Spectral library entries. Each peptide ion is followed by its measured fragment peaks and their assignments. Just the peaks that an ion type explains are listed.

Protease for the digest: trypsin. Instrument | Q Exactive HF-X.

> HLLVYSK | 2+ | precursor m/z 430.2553
  101.108  0.02 [Imm-K]
  110.072  1.00 [Imm-H]
  129.102  0.47 [y1-H2O+]
  130.086  0.28 [y1-NH3+]
  136.076  0.29 [Imm-Y]
  147.113  0.31 [y1+]
  185.165  0.05 [LV-CO internal]
  199.181  0.04 [LL-CO internal]
  213.160  0.07 [LV internal]
  216.134  0.11 [y2-H2O+]
  217.118  0.02 [y2-NH3+]
  223.155  0.51 [a2+]
  227.175  0.11 [LL internal]
  234.145  0.35 [y2+]
  251.103  0.03 [YS internal]
  251.150  0.56 [b2+]
  326.243  0.07 [LLV internal]
  346.223  0.18 [b3-H2O+]
  364.234  0.19 [b3+]
  376.223  0.03 [LVY internal]
  379.198  0.04 [y3-H2O+]
  397.208  0.30 [y3+]
  421.250  0.04 [parent-H2O++]
  435.307  0.06 [a4+]
  463.302  0.28 [b4+]
  496.276  0.09 [y4+]
  598.371  0.03 [a5+]
  609.360  0.24 [y5+]
  626.366  0.08 [b5+]
  695.386  0.02 [b6-H2O+]
  722.444  0.16 [y6+]
Conf.: confident

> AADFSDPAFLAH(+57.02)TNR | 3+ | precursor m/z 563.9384
  110.071  0.30 [Imm-H]
  112.087  0.09 [Imm-R-NH3]
  115.087  0.73 [a2+]
  120.081  0.96 [Imm-F]
  141.102  0.11 [PA-CO internal]
  143.081  0.56 [b2+]
  159.076  0.10 [AD-CO internal]
  169.097  0.24 [PA internal]
  175.119  0.41 [y1+]
  187.071  0.09 [AD internal]
  235.107  0.58 [FS internal]
  258.108  0.45 [b3+]
  263.102  0.16 [DF internal]
  284.124  0.09 [DPA internal]
  316.165  0.17 [PAF internal]
  390.208  0.18 [y3+]
  458.241  0.17 [y7++]
  542.287  1.00 [y9++]
  584.289  0.30 [y4+]
  599.799  0.08 [y10++]
  600.298  0.08 [y10++ M+1]
  643.317  0.18 [y11++]
  655.326  0.47 [y5+]
  768.410  0.43 [y6+]
  915.478  0.32 [y7+]
  986.515  0.17 [y8+]
  1083.568  0.44 [y9+]
Conf.: probable